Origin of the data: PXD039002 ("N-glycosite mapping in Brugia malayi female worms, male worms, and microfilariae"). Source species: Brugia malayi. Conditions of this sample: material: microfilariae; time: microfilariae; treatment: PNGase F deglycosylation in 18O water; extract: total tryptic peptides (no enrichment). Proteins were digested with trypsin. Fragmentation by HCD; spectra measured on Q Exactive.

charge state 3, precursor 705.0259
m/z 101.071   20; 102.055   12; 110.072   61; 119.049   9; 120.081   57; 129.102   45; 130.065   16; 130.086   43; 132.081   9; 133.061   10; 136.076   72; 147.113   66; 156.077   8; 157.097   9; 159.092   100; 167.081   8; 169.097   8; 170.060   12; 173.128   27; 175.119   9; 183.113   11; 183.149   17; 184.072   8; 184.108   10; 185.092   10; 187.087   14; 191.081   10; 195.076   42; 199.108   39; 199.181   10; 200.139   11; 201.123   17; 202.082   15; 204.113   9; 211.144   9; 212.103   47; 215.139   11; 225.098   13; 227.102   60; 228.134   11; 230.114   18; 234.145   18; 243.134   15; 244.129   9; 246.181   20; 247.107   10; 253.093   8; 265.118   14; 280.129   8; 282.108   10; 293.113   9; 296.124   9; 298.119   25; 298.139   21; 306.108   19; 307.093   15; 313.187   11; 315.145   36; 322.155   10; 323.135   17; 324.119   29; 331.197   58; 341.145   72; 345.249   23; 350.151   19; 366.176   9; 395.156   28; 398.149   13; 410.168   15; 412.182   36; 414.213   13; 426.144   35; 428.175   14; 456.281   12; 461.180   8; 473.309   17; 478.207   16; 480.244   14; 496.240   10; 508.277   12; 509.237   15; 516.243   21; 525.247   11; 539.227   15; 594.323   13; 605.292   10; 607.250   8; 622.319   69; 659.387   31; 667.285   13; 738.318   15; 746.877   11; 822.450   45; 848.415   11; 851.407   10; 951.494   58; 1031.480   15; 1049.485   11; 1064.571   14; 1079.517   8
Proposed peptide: NPEAPLPENSLEYWQVVK (secure)
Mods: none; Calculated mass: 2112.0528 Da; Precursor mass error: +1.5 ppm; Protein match: Bm2762, isoform a (bma-ssb-1, A0A0K0J7C2); Position in protein: 139-156; Protein's organism: Brugia malayi
Labelled peaks: 159.092 imm W | 341.145 b_3 | 136.076 imm Y | 622.319 b_6 | 147.113 y_1 | 227.102 internal PE | 951.494 y_7 | 212.103 b_2 | 822.450 y_6 | 129.102 y_1-H2O | 130.086 y_1-NH3 | 195.076 b_2-NH3 | 199.108 internal PE-CO | 412.182 b_4 | 315.145 internal WQ | 659.387 y_5 | 324.119 b_3-NH3 | 395.156 b_4-NH3 | 173.128 y_3^2+ | 345.249 y_3 | 298.139 internal PEA | 246.181 y_2 | 101.071 imm Q | 350.151 internal YW | 473.309 y_4 | 201.123 internal SL | 183.149 internal PL-CO | 323.135 b_3-H2O | 478.207 internal YWQ | 202.082 internal NS | 509.237 b_5 | 243.134 internal LE | 1031.480 b_10-H2O | 428.175 internal PENS | 265.118 internal EY-CO | 1064.571 y_8 | 414.213 internal WQV | 594.323 a_6 | 456.281 y_4-NH3 | 102.055 imm E | 508.277 internal PEAPL | 228.134 internal QV | 1049.485 b_10 | 848.415 b_8 | 200.139 internal QV-CO | 215.139 internal LE-CO | 183.113 internal SL-H2O | 184.108 a_2 | 605.292 b_6-NH3 | 322.155 internal YW-CO | 211.144 internal PL | 293.113 internal EY | 184.072 internal NS-H2O | 607.250 internal EYWQ | 280.129 internal PEA-H2O | 169.097 internal AP